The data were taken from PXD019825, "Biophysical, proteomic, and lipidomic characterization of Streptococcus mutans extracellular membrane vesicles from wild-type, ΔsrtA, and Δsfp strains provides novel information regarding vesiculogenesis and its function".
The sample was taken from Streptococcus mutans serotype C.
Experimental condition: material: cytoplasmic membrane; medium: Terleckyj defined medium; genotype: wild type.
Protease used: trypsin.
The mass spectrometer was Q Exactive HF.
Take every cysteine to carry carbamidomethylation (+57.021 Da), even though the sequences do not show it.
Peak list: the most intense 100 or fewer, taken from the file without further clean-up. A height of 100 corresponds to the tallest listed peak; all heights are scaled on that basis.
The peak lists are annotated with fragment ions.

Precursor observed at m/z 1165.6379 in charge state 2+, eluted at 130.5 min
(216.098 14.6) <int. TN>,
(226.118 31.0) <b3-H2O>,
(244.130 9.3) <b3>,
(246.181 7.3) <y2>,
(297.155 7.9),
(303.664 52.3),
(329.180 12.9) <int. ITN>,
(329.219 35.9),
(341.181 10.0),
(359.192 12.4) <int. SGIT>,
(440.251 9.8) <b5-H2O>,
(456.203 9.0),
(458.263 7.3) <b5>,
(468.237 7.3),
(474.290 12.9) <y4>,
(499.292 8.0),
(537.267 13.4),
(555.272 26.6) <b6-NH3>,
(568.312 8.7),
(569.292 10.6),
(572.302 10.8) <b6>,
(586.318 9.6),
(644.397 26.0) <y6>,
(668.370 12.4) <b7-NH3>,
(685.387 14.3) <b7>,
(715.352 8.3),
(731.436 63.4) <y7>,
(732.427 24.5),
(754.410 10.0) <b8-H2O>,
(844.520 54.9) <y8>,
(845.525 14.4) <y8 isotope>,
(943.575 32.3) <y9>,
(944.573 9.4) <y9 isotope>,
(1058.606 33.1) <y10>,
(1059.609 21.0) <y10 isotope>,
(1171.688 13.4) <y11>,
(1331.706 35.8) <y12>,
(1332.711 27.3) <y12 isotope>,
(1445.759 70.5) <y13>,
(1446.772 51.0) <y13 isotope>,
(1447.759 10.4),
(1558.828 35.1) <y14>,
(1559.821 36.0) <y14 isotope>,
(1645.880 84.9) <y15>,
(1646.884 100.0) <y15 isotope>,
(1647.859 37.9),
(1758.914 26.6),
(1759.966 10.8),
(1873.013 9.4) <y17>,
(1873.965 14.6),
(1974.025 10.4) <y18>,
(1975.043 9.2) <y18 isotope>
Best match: VSGITNLSLNCIDVLSGLDIVK
Conf.: confident
Also possible: none
Mods: only the fixed ones; Calculated monoisotopic mass: 2329.2563 Da; Explained intensity: 75%; Backbone bonds with an ion: 16 of 21; From protein: Adenylosuccinate synthetase (purA, Q8DW14); Precursor neutral mass: 2329.261 Da